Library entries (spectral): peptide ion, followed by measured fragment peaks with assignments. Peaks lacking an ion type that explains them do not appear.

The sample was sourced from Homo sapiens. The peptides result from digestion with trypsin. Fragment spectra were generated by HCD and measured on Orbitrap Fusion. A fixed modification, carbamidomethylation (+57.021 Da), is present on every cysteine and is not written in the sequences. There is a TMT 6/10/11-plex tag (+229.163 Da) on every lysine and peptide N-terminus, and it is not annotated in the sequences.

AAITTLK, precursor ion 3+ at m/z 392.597
230.170 = 368 [cleaved tag], 245.184 = 17 [y(2)²⁺], 273.212 = 65 [a(1)], 301.207 = 263 [b(1)], 344.249 = 176 [a(2)], 372.243 = 972 [b(2)]
376.275 = 999 [y(1)], 457.334 = 113 [a(3)], 485.327 = 421 [b(3)], 489.358 = 422 [y(2)], 558.379 = 19 [a(4)], 568.364 = 251 [b(4)-H2O]
572.390 = 20 [y(3)-H2O], 586.375 = 130 [b(4)], 590.406 = 159 [y(3)], 659.427 = 19 [a(5)], 669.412 = 92 [b(5)-H2O], 687.423 = 40 [b(5)]
691.456 = 24 [y(4)]
ID confidence: 0.98

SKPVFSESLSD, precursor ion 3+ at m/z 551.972
120.080 = 178 [imm(F)], 134.044 = 349 [y(1)], 173.128 = 111 [internal SL-CO], 201.122 = 79 [internal SL], 203.065 = 181 [y(2)-H2O], 217.080 = 37 [internal SE]
221.076 = 679 [y(2)], 230.169 = 271 [cleaved tag], 316.149 = 64 [y(3)-H2O], 317.201 = 78 [b(1)], 337.733 = 278 [b(2)²⁺], 435.793 = 719 [b(4)²⁺]
509.327 = 591 [b(5)²⁺], 543.838 = 217 [b(6)-H2O²⁺], 608.359 = 109 [b(7)-H2O²⁺], 617.363 = 999 [b(7)²⁺], 651.874 = 492 [b(8)-H2O²⁺], 660.881 = 525 [b(8)²⁺]
674.456 = 76 [b(2)], 870.578 = 41 [b(4)], 1233.724 = 31 [b(7)]
ID confidence: 0.99

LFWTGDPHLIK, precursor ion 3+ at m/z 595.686
120.080 = 931 [imm(F)], 159.076 = 38 [internal TG], 159.092 = 72 [imm(W)], 207.123 = 172 [internal PH-CO], 223.154 = 164 [internal HL-CO], 230.170 = 645 [cleaved tag]
235.119 = 894 [internal PH], 251.149 = 184 [internal HL], 315.258 = 191 [a(1)], 343.253 = 386 [b(1)], 348.202 = 97 [internal PHL], 370.254 = 403 [y(4)²⁺]
376.275 = 793 [y(1)], 418.780 = 141 [y(5)²⁺], 462.328 = 80 [a(2)], 489.359 = 999 [y(2)], 490.326 = 263 [b(2)], 602.442 = 902 [y(3)]
648.402 = 95 [a(3)], 739.502 = 119 [y(4)], 777.449 = 83 [b(4)], 834.473 = 95 [b(5)], 836.557 = 43 [y(5)], 949.496 = 667 [b(6)]
ID confidence: 0.99

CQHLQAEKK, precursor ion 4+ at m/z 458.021
230.170 = 999 [cleaved tag], 328.162 = 196 [b(3)²⁺], 376.274 = 370 [y(1)], 431.791 = 60 [y(3)²⁺], 467.310 = 226 [y(4)²⁺], 490.265 = 73 [a(2)]
518.259 = 377 [b(2)], 522.826 = 163 [y(5)-NH3²⁺], 531.338 = 334 [y(5)²⁺], 587.878 = 149 [y(6)²⁺], 627.324 = 88 [a(3)], 655.316 = 204 [b(3)]
ID confidence: 0.99

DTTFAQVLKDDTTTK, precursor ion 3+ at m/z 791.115
120.080 = 122 [imm(F)], 230.169 = 999 [cleaved tag], 345.196 = 206 [b(1)], 376.275 = 396 [y(1)], 446.242 = 82 [b(2)], 477.323 = 85 [y(2)]
547.292 = 119 [b(3)], 578.373 = 54 [y(3)], 633.870 = 51 [y(7)²⁺], 666.368 = 61 [a(4)], 679.418 = 204 [y(4)], 690.415 = 58 [y(8)²⁺]
694.358 = 115 [b(4)], 765.397 = 139 [b(5)], 776.438 = 95 [y(5)-H2O], 785.111 = 76 [parent-H2O³⁺], 789.446 = 82 [b(10)²⁺], 794.444 = 139 [y(5)]
846.962 = 152 [b(11)²⁺], 865.455 = 52 [a(6)], 893.454 = 202 [b(6)], 909.472 = 144 [y(6)], 992.521 = 123 [b(7)], 1014.070 = 64 [y(14)²⁺]
1105.610 = 70 [b(8)], 1266.725 = 55 [y(7)]
ID confidence: 0.99